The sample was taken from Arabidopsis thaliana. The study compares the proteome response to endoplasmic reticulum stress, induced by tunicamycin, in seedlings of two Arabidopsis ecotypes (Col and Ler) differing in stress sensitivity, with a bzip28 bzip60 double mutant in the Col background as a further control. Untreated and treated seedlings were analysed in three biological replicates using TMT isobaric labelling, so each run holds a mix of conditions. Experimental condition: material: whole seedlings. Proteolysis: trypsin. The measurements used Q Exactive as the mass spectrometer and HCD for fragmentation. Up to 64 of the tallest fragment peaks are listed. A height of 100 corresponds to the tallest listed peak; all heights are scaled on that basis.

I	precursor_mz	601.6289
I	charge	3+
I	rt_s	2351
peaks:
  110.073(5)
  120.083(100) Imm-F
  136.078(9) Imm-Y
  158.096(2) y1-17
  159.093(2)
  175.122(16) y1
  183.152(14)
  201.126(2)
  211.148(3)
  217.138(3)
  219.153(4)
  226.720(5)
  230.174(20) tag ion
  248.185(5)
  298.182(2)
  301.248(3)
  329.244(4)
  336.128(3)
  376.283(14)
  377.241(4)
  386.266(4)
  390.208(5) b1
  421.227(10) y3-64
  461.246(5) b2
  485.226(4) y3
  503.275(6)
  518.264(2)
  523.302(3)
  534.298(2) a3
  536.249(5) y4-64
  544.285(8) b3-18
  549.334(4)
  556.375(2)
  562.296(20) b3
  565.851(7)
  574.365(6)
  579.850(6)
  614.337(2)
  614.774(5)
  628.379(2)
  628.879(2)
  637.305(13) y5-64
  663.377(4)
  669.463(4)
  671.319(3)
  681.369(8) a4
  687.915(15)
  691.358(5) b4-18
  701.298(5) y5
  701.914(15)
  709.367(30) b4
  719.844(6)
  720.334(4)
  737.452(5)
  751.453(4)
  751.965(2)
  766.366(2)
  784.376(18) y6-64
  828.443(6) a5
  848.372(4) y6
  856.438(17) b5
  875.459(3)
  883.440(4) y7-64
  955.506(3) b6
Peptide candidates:
1. [+229.1629]-C[+57.0215]ATFFVFTDYM[+15.9949]R (confident)
PTMs: a TMT 6/10/11-plex tag on the N-terminus, carbamidomethylation on C1 and oxidation on M11
Elemental formula: C80[13C]4H120N17[15N]O22S2
Precursor error: +15.4 ppm
Share of listed intensity explained: 62%
Cleavages seen: 9 of 11
Measured neutral mass: 1801.865 Da
Order not fixed by the main ion series: T8-D9, Y10-M11